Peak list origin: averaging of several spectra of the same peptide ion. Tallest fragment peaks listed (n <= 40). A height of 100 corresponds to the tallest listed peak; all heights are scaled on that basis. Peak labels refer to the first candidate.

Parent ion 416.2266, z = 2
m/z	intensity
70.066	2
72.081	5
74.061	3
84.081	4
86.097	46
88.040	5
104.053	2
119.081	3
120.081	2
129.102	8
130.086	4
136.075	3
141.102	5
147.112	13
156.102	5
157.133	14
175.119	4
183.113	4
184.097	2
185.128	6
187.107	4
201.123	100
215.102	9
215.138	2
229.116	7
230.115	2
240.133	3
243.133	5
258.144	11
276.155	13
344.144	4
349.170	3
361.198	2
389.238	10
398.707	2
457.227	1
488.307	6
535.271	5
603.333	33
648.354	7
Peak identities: [(147.11, "y_1"), (276.16, "y_2"), (389.24, "y_3"), (488.31, "y_4"), (603.33, "y_5"), (229.12, "b_2"), (344.14, "b_3"), (129.10, "y_1-H2O"), (130.09, "y_1-NH3"), (258.14, "y_2-H2O"), (88.04, "a_1"), (201.12, "a_2"), (187.11, "internal-DV-CO"), (215.10, "internal-DV"), (215.14, "internal-IE-CO"), (243.13, "internal-IE"), (457.23, "internal-DVIE"), (72.08, "immonium V"), (84.08, "immonium K-NH3"), (86.10, "immonium L/I"), (230.12, "b_2 isotope")]
Proposed sequence: DIDVIEK, 99%
Mods: none; Formula: C36H62N8O14; Theoretical neutral mass: 830.4385 Da; Matched intensity: 79%; Organism: Escherichia coli; Order taken from the database: D1-I2

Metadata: The sample was prepared from Escherichia coli. Precursors were fragmented using HCD.